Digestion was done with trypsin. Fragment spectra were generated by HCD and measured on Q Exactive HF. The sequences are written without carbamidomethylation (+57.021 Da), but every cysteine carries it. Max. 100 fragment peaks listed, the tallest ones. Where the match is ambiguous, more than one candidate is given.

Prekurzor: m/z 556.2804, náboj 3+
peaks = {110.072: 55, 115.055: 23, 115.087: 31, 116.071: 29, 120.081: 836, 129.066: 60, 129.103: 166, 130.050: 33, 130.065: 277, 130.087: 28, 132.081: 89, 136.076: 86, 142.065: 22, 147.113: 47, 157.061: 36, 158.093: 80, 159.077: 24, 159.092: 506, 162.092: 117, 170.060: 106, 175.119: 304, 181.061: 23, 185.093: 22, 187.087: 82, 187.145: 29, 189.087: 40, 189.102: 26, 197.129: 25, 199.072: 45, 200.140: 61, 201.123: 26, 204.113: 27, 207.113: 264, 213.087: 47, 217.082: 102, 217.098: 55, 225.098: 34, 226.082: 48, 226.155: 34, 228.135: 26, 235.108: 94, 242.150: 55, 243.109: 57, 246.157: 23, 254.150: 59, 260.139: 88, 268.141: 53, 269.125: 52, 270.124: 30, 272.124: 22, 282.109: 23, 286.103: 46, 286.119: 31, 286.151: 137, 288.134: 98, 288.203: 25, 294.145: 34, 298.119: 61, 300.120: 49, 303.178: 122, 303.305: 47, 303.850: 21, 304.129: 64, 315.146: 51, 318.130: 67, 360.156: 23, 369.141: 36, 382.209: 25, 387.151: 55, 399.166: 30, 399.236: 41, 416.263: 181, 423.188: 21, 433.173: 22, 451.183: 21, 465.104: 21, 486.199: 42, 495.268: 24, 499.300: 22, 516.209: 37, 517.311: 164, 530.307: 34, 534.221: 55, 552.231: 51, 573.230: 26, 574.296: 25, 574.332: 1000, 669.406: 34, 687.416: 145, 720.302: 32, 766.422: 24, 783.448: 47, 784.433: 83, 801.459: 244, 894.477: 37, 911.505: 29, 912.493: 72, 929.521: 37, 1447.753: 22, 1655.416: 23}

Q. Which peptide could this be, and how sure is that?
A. FSSETWQNLGTLQR
P(correct): 0.99

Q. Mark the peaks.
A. 574.332 is y5, 120.081 is imm F, 159.092 is imm W, 175.119 is y1, 207.113 is a2, 801.459 is y7, 416.263 is y3, 517.311 is y4, 687.416 is y6, 286.151 is y2-NH3, 303.178 is y2, 217.082 is internal SE, 288.134 is internal TW, 235.108 is b2, 260.139 is internal TW-CO, 784.433 is y7-NH3, 158.093 is y1-NH3, 912.493 is y8-NH3, 318.130 is internal SET, 304.129 is b3-H2O, 200.140 is internal NL-CO, 243.109 is internal QN, 534.221 is b5-H2O, 242.150 is internal LQ, 217.098 is b2-H2O, 315.146 is internal WQ, 552.231 is b5, 300.120 is internal SET-H2O, 783.448 is y7-H2O, 199.072 is internal SE-H2O, 399.236 is y3-NH3, 189.087 is internal SE-CO, 929.521 is y8, 669.406 is y6-H2O, 294.145 is a3, 720.302 is b6-H2O, 270.124 is internal TW-H2O, 911.505 is y8-H2O, 228.135 is internal NL, 159.077 is internal GT, 499.300 is y4-H2O, 433.173 is b4-H2O, 423.188 is a4, 451.183 is b4

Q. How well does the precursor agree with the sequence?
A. The m/z should be 556.2776 in theory, so the error is +5.0 ppm.

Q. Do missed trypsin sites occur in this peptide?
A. It has none.